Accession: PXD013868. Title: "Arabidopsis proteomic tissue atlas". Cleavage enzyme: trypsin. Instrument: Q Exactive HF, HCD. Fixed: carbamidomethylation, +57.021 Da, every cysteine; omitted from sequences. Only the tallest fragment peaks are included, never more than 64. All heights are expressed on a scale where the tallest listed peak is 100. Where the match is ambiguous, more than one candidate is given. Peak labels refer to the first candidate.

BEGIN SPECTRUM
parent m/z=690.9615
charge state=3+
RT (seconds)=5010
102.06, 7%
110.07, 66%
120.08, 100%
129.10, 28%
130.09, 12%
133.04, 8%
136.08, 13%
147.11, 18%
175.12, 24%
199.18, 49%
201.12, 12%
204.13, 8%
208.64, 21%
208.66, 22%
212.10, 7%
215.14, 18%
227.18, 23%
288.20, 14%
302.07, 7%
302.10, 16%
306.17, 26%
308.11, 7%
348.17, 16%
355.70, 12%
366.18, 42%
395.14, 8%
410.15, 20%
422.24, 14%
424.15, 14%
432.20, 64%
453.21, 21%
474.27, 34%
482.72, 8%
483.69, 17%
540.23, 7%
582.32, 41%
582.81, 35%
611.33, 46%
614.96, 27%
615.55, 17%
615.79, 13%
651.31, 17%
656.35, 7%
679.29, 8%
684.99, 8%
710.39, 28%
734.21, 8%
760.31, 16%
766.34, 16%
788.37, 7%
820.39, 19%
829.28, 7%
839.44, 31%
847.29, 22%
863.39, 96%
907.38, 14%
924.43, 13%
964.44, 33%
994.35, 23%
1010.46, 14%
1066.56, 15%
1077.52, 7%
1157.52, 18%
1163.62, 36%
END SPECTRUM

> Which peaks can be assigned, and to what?
147.11 is y1; 204.13 is y2; 422.24 is y4; 651.31 is y6; 766.34 is y7; 863.39 is y8; 432.20 is y8(2+); 964.44 is y9; 482.72 is y9(2+); 1077.52 is y10; 734.21 is b5; 847.29 is b6; 424.15 is b6(2+); 994.35 is b7; 129.10 is y1-18; 130.09 is y1-17; 829.28 is b6-18; 102.06 is a1; 110.07 is imm. H; 120.08 is imm. F; 133.04 is imm. C(cam)

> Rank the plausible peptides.
ECHCM[+15.9949]LFLTPDNDFAGK
Match confidence: 99%
Other possibilities: none close
Another precursor seems to contribute: DLHSFCFPGGIEVHAVER, 3+, precursor 690.67. Ions: 175.12 is y1; 366.18 is b3; 453.21 is b4; 474.27 is y4; 611.33 is y5; 710.39 is y6; 760.31 is b6; 839.44 is y7; 907.38 is b7; 1066.56 is y10; 1163.62 is y11